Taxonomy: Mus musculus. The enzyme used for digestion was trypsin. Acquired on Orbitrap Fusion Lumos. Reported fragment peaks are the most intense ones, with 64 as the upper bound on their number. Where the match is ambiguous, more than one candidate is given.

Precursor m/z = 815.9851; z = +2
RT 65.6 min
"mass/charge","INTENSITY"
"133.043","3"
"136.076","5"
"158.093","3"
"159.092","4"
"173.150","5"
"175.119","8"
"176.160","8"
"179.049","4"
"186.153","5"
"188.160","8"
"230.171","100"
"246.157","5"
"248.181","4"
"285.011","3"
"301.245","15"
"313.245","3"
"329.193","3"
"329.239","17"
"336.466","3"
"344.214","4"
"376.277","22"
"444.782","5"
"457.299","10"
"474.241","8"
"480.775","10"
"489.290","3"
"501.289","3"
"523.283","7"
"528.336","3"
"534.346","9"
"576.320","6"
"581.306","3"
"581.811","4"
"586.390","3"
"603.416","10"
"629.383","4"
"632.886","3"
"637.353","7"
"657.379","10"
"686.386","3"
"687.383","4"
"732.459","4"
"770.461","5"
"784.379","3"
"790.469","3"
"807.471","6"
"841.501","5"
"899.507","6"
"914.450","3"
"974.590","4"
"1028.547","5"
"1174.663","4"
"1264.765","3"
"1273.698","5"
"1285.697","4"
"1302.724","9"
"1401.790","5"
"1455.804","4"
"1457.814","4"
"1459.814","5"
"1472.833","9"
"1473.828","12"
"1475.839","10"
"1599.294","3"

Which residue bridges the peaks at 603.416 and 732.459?
The interval measures 129.043 and matches glutamate (E), residue mass 129.043.

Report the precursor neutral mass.
With 1.00728 as the proton mass, (m/z − 1.00728) × 2 = 1629.956 Da.

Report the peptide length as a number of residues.
10 residues.

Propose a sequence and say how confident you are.
[+229.1629]-VQAELEEARK[+229.1629]
Confidence: very strong, 99%

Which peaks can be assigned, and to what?
376.277	y1
603.416	y3
732.459	y4
974.590	y6
1174.663	y8
1302.724	y9
329.239	b1
457.299	b2
528.336	b3
657.379	b4
770.461	b5
899.507	b6
1028.547	b7
586.390	y3-NH3
1285.697	y9-NH3
301.245	a1
629.383	a4
807.471	parent-NH3²⁺
230.171	cleaved tag

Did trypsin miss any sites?
The peptide has 1, after R9.

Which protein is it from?
Lamin-B2 (Lmnb2, P21619), residues 102 to 111.

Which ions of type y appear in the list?
y1, y3, y4, y6, y8 and y9.

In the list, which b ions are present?
b1, b2, b3, b4, b5, b6 and b7.